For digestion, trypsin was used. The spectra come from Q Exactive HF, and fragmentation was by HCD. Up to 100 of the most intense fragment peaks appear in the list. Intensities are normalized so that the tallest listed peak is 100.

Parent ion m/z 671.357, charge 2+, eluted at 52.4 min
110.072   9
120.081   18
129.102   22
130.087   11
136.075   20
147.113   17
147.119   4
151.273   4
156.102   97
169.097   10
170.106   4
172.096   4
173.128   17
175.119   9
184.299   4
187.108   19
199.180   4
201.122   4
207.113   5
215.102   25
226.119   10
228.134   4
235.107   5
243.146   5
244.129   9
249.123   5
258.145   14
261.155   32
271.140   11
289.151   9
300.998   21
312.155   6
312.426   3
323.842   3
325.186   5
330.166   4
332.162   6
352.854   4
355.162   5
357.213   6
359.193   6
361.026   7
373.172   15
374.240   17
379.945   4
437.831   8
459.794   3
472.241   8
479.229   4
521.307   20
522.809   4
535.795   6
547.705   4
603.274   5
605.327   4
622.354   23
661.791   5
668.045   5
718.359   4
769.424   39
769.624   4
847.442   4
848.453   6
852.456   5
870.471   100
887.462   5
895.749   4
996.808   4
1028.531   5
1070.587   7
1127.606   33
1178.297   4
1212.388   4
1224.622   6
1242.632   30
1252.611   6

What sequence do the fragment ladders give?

Taking the precursor at m/z 671.357 with its charge of 2+, we get a neutral mass of 1340.699 Da.

Beginning at water plus a proton (19.018), read the y ions from the C-terminus:
y1 147.113: +128.095 = K
y2 261.155: +114.042 = N
y3 374.240: +113.085 = L/I
y4 521.307: +147.067 = F
y5 622.354: +101.047 = T
y6 769.424: +147.070 = F
y7 870.471: +101.047 = T
y ion 1070.587: +200.116 = possibly L/I + S, or T + V (order not shown)
y ion 1127.606: +57.019 = G
y ion 1242.632: +115.026 = D
Step from the last y ion to MH+: 99.07 = V

Stepping through the b ions from the N-terminus, beginning from a proton (1.007):
b2 215.102: +214.095 = possibly D + V (order not shown)
b4 472.241: +257.139 = possibly E + K, or R + T (order not shown)

Result: VDG<gap 200.116>TFTFLNK, incomplete where a mass is shown. Any L could be I.

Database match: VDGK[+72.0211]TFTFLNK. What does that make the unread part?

Gap 200.116 -> K[+72.0211] (200.116)
Its calculated mass is 1340.698 Da, and the precursor gives 1340.699.

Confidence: 90%
Labelled peaks: 147.113: y1; 261.155: y2; 374.240: y3; 521.307: y4; 622.354: y5; 769.424: y6; 870.471: y7; 1070.587: y8; 535.795: y8(2+); 1127.606: y9; 1242.632: y10; 215.102: b2; 472.241: b4; 129.102: y1-18; 130.087: y1-17; 243.146: y2-18; 357.213: y3-17; 605.327: y5-17; 852.456: y7-18; 1224.622: y10-18; 187.108: a2; 244.129: a3; 228.134: LN internal; 249.123: TF internal; 258.145: GK[+72.0211] internal; 359.193: GK[+72.0211]T internal; 373.172: DGK[+72.0211] internal; 120.081: F immonium